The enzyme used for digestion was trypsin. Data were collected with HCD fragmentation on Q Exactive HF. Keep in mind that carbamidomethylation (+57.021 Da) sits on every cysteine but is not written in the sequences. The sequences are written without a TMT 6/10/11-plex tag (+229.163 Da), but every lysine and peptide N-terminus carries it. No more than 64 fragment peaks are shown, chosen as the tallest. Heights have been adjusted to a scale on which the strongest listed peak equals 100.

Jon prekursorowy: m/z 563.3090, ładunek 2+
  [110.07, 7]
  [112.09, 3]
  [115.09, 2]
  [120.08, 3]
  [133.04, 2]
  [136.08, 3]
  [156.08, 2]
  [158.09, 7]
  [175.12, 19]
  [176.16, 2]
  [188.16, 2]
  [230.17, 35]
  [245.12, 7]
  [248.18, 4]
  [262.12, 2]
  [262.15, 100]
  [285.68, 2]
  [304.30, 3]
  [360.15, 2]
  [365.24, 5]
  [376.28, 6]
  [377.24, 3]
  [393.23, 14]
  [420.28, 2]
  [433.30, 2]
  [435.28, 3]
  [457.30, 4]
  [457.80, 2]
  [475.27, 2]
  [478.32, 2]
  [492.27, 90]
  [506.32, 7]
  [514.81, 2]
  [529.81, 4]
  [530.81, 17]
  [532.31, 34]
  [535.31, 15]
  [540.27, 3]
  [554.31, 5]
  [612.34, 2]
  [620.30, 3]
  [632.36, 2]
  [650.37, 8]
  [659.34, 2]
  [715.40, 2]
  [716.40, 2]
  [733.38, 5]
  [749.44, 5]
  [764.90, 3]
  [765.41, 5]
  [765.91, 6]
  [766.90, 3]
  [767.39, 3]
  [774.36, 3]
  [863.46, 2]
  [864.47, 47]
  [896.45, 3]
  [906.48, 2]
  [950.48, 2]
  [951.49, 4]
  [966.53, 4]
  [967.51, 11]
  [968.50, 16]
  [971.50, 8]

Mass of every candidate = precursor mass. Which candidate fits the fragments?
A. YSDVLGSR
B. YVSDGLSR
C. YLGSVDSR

Answer: C

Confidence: 0.99
Peaks accounted for: immonium R-NH3 at 112.09; immonium Y at 136.08; y1-NH3 at 158.09; y1 at 175.12; tag ion at 230.17; y2-NH3 at 245.12; y2 at 262.15; y3-NH3 at 360.15; a1 at 365.24; b1 at 393.23; a2 at 478.32; b2 at 506.32; prec-H2O(2+) at 554.31; y6 at 620.30; b4-H2O at 632.36; b4 at 650.37; y7 at 733.38; b5 at 749.44; b6 at 864.47